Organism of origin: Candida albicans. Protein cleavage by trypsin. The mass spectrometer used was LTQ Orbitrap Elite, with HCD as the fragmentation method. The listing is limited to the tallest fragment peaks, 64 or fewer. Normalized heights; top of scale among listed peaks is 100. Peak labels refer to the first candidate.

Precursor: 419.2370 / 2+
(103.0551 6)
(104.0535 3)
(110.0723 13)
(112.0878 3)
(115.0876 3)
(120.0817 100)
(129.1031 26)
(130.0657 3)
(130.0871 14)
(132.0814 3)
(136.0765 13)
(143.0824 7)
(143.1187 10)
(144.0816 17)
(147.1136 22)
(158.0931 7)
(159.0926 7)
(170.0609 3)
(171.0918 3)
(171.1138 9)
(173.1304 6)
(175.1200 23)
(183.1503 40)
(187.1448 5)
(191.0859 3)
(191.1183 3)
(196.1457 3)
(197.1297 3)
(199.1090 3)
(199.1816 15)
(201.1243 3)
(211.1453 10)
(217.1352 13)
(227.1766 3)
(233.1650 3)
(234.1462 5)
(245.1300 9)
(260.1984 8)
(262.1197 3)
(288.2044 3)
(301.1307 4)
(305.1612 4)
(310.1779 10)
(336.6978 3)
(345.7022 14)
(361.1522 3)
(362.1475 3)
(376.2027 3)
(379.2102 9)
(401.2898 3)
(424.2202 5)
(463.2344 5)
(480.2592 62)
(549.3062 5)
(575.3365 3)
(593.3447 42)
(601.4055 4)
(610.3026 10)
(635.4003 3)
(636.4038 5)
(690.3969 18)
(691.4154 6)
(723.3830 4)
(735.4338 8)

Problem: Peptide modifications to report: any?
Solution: No modifications to list.

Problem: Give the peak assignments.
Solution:
- y1, 175.1200
- y3, 379.2102
- y4, 480.2592
- y5, 593.3447
- y6, 690.3969
- y6(2+), 345.7022
- b2, 245.1300
- y1-NH3, 158.0931
- y2-NH3, 305.1612
- y4-NH3, 463.2344
- y5-H2O, 575.3365
- y6-H2O(2+), 336.6978
- a2, 217.1352
- internal-PI-CO, 183.1503
- internal-PI, 211.1453
- immonium R-NH3, 112.0878
- immonium F, 120.0817

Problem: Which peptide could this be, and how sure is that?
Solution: FPITGFR
Assignment confidence: 99%
Other contenders: none